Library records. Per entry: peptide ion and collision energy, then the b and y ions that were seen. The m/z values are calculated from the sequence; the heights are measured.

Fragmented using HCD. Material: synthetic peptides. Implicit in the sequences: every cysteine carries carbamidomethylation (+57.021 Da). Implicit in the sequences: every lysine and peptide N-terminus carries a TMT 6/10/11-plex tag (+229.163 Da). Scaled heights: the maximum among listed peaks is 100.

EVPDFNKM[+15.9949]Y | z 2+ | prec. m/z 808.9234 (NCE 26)
359.213	56	b1
458.281	100	b2
555.334	3	b3
580.286	5	y7++
629.821	4	y8++
644.869	23	b7++
670.361	51	b4
686.374	15	y3
718.386	19	b8++
817.429	5	b5
931.472	7	b6
947.486	29	y5
1159.566	60	y7
1258.634	12	y8

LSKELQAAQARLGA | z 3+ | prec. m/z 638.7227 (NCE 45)
147.076	8	y2
260.160	6	y3
343.254	39	b1
394.276	13	b3++
416.262	10	y4
430.286	13	b2
458.797	79	b4++
487.299	20	y5
515.339	43	b5++
579.368	100	b6++
614.887	65	b7++
650.405	41	b8++
686.394	31	y7
714.435	23	b9++
749.953	14	b10++
757.432	32	y8
786.457	21	y13++
885.490	23	y9
998.574	25	y10
1029.671	5	b5
1127.617	15	y11

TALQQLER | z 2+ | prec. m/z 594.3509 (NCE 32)
175.119	100	y1
304.162	6	y2
331.218	29	b1
402.255	25	b2
417.246	5	y3
515.339	45	b3
545.304	7	y4
643.398	43	b4
673.363	12	y5
771.456	55	b5
786.447	16	y6
857.484	36	y7
884.540	27	b6
1013.583	51	b7